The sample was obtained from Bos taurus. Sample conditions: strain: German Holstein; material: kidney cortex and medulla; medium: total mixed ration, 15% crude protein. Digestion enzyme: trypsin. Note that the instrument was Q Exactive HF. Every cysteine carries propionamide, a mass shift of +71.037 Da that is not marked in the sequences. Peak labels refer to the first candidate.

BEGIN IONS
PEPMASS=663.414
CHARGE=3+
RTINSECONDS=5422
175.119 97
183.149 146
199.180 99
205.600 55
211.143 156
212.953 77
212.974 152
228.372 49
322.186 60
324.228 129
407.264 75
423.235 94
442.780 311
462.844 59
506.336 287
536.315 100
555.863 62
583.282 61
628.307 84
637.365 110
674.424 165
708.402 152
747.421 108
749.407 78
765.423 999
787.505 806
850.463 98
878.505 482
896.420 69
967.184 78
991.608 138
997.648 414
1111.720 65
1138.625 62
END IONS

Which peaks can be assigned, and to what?
175.119: y1
183.149: internal LP-CO
211.143: internal LP
322.186: y2
324.228: internal LPL
407.264: b4
423.235: y3
506.336: b5
536.315: y4
637.365: y5
674.424: b7
708.402: y6
747.421: y7-H2O
765.423: y7
787.505: b8
878.505: y8
991.608: y9
997.648: b10

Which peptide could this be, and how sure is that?
1. PPVLVPALPLLLGATLTFR: high

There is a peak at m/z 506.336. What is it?
m/z 506.336 is labelled b5, which refers to the first 5 residues (PPVLV), charge 1+.